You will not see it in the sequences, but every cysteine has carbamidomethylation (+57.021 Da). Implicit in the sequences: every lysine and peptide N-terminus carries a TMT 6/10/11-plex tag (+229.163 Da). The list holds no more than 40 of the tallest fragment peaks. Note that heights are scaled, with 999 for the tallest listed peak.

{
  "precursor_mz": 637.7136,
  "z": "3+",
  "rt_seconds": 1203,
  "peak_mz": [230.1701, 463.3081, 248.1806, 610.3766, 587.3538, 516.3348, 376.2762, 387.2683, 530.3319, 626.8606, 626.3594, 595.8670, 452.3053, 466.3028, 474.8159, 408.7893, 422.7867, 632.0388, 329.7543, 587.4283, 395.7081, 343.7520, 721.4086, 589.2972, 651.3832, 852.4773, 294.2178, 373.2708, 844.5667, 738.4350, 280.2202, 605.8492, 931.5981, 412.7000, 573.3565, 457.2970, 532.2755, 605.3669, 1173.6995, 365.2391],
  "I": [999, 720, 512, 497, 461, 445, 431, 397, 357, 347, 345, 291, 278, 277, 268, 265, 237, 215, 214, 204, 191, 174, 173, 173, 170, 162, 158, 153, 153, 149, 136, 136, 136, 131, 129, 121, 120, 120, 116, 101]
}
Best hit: KVSASQNQFSK (secure, 99%)
PTMs: only the fixed ones
Elemental formula: C76[13C]12H146N19[15N]3O24
Calculated mass: 1910.1194 Da
Explained intensity: 59%
Bond coverage: 10 of 10
Precursor neutral mass: 1910.119 Da
Peak labels: cleaved tag = 230.1701 | b_1++ = 294.2178 | b_2++ = 343.7520 | y_1 = 376.2762 | b_3++ = 387.2683 | b_4++ = 422.7867 | b_5-H2O++ = 457.2970 | y_2 = 463.3081 | b_5++ = 466.3028 | b_6++ = 530.3319 | b_7++ = 587.3538 | b_1 = 587.4283 | y_3 = 610.3766 | parent-NH3+++ = 632.0388 | b_8++ = 651.3832 | y_4-NH3 = 721.4086 | y_4 = 738.4350 | b_4 = 844.5667 | y_5 = 852.4773 | b_5 = 931.5981 | b_7 = 1173.6995

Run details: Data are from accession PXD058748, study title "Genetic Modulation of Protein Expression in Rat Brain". The biological material was derived from Rattus norvegicus. Experimental condition: material: whole brain. Protease: trypsin. MS/MS on Orbitrap Fusion, fragmentation by HCD.